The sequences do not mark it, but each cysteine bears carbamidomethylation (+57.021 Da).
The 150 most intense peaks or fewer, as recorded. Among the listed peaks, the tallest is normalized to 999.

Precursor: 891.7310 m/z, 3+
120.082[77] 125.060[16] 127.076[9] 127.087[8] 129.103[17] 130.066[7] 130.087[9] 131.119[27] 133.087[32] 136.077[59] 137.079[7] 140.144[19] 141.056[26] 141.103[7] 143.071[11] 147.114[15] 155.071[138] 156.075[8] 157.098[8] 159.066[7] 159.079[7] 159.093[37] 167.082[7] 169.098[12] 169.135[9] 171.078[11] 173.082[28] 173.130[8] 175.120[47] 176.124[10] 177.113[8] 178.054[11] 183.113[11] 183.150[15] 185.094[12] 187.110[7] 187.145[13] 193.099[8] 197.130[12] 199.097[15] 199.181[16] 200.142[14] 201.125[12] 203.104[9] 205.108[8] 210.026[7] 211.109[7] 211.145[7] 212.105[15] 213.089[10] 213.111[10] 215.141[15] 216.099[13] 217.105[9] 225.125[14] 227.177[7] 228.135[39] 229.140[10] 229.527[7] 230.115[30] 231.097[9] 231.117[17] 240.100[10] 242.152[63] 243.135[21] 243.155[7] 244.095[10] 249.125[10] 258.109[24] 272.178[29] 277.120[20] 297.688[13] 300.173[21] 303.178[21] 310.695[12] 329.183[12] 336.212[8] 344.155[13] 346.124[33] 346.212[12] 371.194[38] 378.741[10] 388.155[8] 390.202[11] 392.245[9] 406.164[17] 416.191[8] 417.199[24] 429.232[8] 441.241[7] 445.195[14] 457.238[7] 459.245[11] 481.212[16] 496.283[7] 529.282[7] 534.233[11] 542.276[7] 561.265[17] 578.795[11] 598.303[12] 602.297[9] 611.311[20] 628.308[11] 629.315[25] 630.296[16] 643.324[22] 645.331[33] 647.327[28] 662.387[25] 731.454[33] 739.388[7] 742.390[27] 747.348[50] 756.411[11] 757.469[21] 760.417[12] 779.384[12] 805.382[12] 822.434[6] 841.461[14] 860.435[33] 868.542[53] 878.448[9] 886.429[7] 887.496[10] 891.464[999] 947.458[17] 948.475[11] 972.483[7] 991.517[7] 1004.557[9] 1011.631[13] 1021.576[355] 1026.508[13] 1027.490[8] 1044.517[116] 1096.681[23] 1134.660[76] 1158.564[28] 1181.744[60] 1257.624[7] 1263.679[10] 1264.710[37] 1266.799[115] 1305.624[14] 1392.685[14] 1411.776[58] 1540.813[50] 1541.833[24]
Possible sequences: {"TEDVMFISDNESFNPSLWEEQR": "firm, 99%"}
Modified residues: none
Molecular formula: C116H169N29O42S
Share of listed intensity explained: 14%
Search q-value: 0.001
Protein match: Erbin (ERBIN, Q96RT1)
Order not fixed by the main ion series: T1-E2, M5-S12
Interpreted peaks:
y1	175.120
y2	303.178
y4	561.265
y5	747.348
y6	860.435
y7	947.458
y8	1044.517
y9	1158.564
y10	1305.624
b2	231.097
b3	346.124
b4	445.195
y8-H2O	1026.508
y8-NH3	1027.490
b2-H2O	213.089
a2	203.104
a4	417.199
Imm-F	120.082
Imm-W	159.093
y1+i	176.124

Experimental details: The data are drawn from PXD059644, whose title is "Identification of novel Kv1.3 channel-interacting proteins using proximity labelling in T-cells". The sample comes from Homo sapiens. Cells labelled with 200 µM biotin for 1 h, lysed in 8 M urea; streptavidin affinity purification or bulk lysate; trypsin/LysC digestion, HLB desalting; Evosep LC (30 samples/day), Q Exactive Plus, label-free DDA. Protease used: trypsin. Charge deconvolution was applied to those fragments whose charge was readable.